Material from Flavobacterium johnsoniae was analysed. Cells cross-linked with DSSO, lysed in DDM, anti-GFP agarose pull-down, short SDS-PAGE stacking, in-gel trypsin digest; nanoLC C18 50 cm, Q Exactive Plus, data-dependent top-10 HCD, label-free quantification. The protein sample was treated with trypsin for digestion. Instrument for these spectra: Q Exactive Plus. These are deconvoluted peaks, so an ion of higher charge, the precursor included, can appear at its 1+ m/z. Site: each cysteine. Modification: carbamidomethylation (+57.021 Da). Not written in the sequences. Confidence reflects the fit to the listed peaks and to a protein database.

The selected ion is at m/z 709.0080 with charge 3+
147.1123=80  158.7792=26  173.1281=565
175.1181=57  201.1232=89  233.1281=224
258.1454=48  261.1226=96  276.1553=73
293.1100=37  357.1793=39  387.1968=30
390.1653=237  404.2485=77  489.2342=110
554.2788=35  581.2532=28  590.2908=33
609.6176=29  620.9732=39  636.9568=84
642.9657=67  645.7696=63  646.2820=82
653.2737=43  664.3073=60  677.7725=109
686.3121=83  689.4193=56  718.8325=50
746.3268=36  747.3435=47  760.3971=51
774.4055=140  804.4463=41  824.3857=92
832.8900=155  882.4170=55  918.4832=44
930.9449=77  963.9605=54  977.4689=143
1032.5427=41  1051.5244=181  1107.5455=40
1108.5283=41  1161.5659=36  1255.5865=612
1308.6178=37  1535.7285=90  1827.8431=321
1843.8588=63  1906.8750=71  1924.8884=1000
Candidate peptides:
* SLPYEVQEM[Oxidation]NNDATLKEK, very strong
Modifications: oxidation on M9
Molecular formula: C90H145N23O34S
Calculated mass: 2124.0045 Da
Error: -1.1 ppm
Backbone bonds with an ion: 13 of 17
From protein: Carboxyl-terminal processing protease (SAMN05444388_101511, A0A1M5GQG6)
Location: 664-681
Neutral mass: 2124.002 Da
Residues whose order the peaks leave open: S1-L2, E8-M9, A13-L15
Ions assigned: 147.11 is y1, 173.13 is a2, 201.12 is b2, 233.13 is internal PY-CO, 258.15 is y2-H2O, 261.12 is internal PY, 276.16 is y2, 357.18 is internal EVQ, 390.17 is internal PYE, 404.25 is y3, 489.23 is internal PYEV, 590.29 is b5, 689.42 is y6, 718.83 is y12++, 804.45 is y7, 824.39 is y14-NH3++, 832.89 is y14++, 918.48 is y8, 1032.54 is y9, 1161.57 is y10-H2O, 1308.62 is y11, 1535.73 is y13, 1827.84 is y15, 1906.88 is y16-H2O, 1924.89 is y16